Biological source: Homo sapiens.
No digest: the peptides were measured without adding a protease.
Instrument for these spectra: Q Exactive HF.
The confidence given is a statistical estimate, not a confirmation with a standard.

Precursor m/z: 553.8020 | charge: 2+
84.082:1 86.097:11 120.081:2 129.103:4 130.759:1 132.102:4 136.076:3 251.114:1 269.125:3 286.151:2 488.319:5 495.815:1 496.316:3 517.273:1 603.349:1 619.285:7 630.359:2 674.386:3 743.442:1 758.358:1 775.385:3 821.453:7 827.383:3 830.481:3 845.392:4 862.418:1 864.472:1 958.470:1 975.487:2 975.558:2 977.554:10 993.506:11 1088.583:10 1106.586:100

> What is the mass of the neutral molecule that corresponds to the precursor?
1105.589 Da, where the mass equals 2 times (m/z − 1.00728).

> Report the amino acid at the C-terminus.
Leucine or isoleucine, symbol L/I.

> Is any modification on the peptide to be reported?
No modification to report.

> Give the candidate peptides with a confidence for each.
ERFADRSLL
Reliability: high
Lower-ranked matches: none

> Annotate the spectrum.
y1 132.102; y4 488.319; y5 603.349; y6 674.386; y7 821.453; y8 977.554; b2 286.151; b5 619.285; b6 775.385; b7 862.418; b2-17 269.125; b6-17 758.358; b7-17 845.392; b8-17 958.470; Imm-L/I 86.097; Imm-F 120.081

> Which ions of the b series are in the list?
b2, b5, b6 and b7.

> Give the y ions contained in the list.
y1, y4, y5, y6, y7 and y8.

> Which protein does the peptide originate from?
Protein phosphatase 1 regulatory subunit 12A (PPP1R12A, O14974), residues 972 to 980.

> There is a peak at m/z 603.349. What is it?
What appears at m/z 603.349 is y5, namely the last 5 residues (DRSLL), charge 1+.